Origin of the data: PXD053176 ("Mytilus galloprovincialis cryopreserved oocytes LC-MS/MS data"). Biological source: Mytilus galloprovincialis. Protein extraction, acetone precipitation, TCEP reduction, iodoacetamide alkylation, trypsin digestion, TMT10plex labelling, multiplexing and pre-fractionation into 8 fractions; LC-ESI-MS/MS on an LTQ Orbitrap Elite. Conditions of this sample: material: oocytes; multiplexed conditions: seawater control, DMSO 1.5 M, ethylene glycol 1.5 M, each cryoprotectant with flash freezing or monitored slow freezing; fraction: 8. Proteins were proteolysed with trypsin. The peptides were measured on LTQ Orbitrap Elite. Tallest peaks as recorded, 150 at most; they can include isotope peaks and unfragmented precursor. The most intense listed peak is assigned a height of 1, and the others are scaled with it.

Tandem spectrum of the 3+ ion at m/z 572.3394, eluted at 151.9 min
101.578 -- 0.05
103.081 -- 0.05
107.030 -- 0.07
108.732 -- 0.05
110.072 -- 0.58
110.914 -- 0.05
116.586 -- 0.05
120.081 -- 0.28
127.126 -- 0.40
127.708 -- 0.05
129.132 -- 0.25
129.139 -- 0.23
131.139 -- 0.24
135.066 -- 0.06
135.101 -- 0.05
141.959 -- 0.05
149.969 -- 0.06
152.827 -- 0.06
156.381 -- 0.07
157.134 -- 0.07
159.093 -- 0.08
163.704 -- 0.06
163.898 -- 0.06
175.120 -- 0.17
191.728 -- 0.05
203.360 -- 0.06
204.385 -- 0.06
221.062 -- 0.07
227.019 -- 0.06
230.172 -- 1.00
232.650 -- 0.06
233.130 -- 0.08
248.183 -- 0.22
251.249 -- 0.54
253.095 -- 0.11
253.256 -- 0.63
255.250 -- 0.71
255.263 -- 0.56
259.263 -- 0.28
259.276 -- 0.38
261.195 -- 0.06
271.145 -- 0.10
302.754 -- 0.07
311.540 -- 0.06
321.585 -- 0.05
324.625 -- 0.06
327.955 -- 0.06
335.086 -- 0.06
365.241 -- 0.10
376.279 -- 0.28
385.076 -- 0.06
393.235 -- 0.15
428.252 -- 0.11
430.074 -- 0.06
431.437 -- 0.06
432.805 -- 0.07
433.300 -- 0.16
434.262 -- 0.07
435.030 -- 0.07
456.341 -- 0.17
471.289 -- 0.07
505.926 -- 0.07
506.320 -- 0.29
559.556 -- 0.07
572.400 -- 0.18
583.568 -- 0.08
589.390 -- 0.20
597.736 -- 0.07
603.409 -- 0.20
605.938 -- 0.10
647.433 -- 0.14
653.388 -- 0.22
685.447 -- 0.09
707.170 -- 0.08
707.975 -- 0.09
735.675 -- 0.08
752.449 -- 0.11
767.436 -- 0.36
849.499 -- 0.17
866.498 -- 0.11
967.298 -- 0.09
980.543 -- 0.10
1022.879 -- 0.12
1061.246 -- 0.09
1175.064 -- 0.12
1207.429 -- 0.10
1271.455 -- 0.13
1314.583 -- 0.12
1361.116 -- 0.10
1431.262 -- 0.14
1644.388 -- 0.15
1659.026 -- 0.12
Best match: (+229.16)-YLFNVPYGVGK(+229.16) (firm)
Modified residues: a TMT 6/10/11-plex tag on the N-terminus and a TMT 6/10/11-plex tag on K11
Formula: C78[13C]8H129N15[15N]2O19
Theoretical neutral mass: 1713.9860 Da
Precursor error: +6.1 ppm
Intensity explained: 32%
Bonds covered: 9 of 10
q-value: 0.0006
Observed mass: 1713.996 Da
Marked peaks: {"120.081": "imm. F", "127.126": "reporter ion", "129.132": "reporter ion", "129.139": "reporter ion", "131.139": "reporter ion", "230.172": "cleaved tag", "365.241": "a1", "376.279": "y1", "393.235": "b1", "433.300": "y2", "506.320": "b2", "589.390": "y4", "653.388": "b3", "752.449": "y5", "767.436": "b4", "849.499": "y6", "866.498": "b5"}